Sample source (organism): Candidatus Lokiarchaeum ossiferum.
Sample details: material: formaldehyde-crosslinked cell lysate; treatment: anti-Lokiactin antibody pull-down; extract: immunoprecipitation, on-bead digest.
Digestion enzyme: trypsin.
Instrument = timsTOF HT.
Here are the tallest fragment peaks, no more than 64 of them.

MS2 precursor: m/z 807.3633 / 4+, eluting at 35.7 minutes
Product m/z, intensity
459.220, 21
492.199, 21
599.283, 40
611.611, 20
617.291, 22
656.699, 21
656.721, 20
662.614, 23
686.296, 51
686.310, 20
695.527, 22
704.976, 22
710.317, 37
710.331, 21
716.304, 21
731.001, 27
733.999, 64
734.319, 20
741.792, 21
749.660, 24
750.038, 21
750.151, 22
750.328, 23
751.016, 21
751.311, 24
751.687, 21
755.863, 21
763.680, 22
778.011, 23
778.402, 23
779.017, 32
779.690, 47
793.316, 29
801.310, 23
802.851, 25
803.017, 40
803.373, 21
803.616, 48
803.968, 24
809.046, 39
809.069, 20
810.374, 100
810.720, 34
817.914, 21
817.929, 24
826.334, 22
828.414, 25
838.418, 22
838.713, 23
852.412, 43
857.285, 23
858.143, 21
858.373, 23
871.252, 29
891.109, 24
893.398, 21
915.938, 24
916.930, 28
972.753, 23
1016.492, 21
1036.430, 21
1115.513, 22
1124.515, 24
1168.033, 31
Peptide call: KTNDSC[Carbamidomethyl]SVSGC[Carbamidomethyl]SLEGSHHLAASNLDGYMTK
P(correct): 0.90
Modifications: carbamidomethylation on C6 and carbamidomethylation on C11
Chemical formula: C130H208N40O50S3
Matched intensity: 27%
Backbone bonds with an ion: 8 of 29
Organism: Candidatus Lokiarchaeum
Neutral mass: 3225.424 Da
Residues whose order the peaks leave open: K1-D4, S5-S7, C11-L13, E14-L19, A20-D25, G26-K30
Peak labels:
459.220 → b(4)
599.283 → y(5)
686.296 → b(19)^3
731.001 → y(20)^3
779.017 → y(22)^3
793.316 → b(7)
802.851 → precursor-H2O^4
810.374 → y(7)-NH3
826.334 → b(16)-H2O^2
915.938 → y(17)^2
1036.430 → b(10)
1115.513 → y(21)-H2O^2
1124.515 → y(21)^2
1168.033 → y(22)^2